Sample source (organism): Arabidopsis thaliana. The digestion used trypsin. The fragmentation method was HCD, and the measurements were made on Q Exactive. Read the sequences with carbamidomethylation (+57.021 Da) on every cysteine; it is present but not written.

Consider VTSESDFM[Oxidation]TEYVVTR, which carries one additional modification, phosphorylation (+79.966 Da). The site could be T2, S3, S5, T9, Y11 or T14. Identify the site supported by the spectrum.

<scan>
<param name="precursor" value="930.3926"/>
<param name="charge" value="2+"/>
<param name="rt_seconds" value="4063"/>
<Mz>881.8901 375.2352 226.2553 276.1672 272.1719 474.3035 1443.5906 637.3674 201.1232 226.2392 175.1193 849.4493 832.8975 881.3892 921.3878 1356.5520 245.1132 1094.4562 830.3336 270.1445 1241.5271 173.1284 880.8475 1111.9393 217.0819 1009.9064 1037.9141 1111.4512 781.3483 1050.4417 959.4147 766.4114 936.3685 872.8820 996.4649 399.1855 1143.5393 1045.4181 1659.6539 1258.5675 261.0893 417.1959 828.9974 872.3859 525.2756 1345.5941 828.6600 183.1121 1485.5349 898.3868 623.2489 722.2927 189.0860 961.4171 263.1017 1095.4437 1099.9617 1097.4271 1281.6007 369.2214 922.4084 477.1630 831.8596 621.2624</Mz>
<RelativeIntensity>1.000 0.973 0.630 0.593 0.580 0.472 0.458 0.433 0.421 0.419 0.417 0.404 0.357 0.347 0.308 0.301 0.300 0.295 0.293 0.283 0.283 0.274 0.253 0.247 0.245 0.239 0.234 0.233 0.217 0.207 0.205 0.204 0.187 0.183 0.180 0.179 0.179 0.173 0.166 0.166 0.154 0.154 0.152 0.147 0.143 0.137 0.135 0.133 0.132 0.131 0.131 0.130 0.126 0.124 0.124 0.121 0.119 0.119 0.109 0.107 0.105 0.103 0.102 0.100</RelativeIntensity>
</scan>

The evidence from y5+ at 637.3674 and y6+ at 766.4114 fits T9 and not Y11. Fits T9, not S5: y8+ at 1094.4562, y9+ at 1241.5271 and y10+ at 1356.5520. Take y2+ at 276.1672, y3+ at 375.2352 and y4+ at 474.3035: this evidence fits T9 and not T14. Site: T9. Peptide: VTSESDFM[Oxidation]T[Phospho]EYVVTR.

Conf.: high, 99%
Assigned peaks: 375.2352 y3+; 276.1672 y2+; 474.3035 y4+; 1443.5906 y11+; 637.3674 y5+; 201.1232 b2+; 175.1193 y1+; 849.4493 y7-H3PO4+; 881.3892 precursor-H3PO4++; 921.3878 precursor-H2O++; 1356.5520 y10+; 1094.4562 y8+; 830.3336 y13++; 270.1445 b3-H2O+; 1241.5271 y9+; 173.1284 a2+; 880.8475 y14++; 217.0819 internal SE; 781.3483 y13-H3PO4++; 766.4114 y6+; 996.4649 y8-H3PO4+; 399.1855 b4-H2O+; 1143.5393 y9-H3PO4+; 1659.6539 y13+; 1258.5675 y10-H3PO4+; 417.1959 b4+; 1345.5941 y11-H3PO4+; 183.1121 b2-H2O+; 1485.5349 b12+; 898.3868 precursor-CH4SO++; 722.2927 y11++; 189.0860 internal TS; 263.1017 internal DF; 831.8596 y14-H3PO4++; 621.2624 y9++